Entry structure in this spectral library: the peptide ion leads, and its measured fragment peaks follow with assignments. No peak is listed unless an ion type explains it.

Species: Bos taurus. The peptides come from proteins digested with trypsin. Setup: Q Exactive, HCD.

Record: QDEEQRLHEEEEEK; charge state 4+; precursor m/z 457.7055
147.112 83 y1+
227.067 32 b2-NH3+
258.144 83 y2-H2O+
276.155 68 y2+
387.187 31 y3-H2O+
442.879 59 y10+++
453.202 92 precursor-H2O++++
453.451 100 precursor-NH3++++
485.895 32 y11+++
528.910 33 y12+++
534.239 27 y4+
567.248 38 y13+++
639.269 46 b10-NH3++
703.793 37 b11-NH3++
768.319 47 b6-H2O+
792.327 38 y6+
Certainty: near certain

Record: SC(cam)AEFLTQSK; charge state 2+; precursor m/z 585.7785
147.113 43 y1+
220.075 17 a2+
234.145 11 y2+
248.070 56 b2+
319.105 23 b3+
344.192 15 y3-H2O+
348.154 12 internal AEF
362.206 16 y3+
448.151 15 b4+
463.248 40 y4+
576.346 16 y5+
723.400 41 y6+
852.442 49 y7+
923.484 100 y8+
Certainty: near certain

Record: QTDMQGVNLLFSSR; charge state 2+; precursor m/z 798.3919
175.119 9 y1+
202.119 6 a2+
212.104 6 b2-H2O+
230.114 11 b2+
262.150 7 y2+
327.130 9 b3-H2O+
328.113 11 b3-NH3+
345.139 12 b3+
349.184 26 y3+
459.157 9 b4-NH3+
476.184 8 b4+
496.251 33 y4+
586.230 7 b5-H2O+
609.336 20 y5+
644.232 18 b6-NH3+
722.420 12 y6+
743.310 7 b7-NH3+
789.391 100 precursor-H2O++
836.464 52 y7+
935.539 13 y8+
970.429 7 b9-NH3+
992.553 89 y9+
1103.585 9 y10-NH3+
1120.609 32 y10+
1251.659 15 y11+
1366.679 23 y12+
Certainty: very likely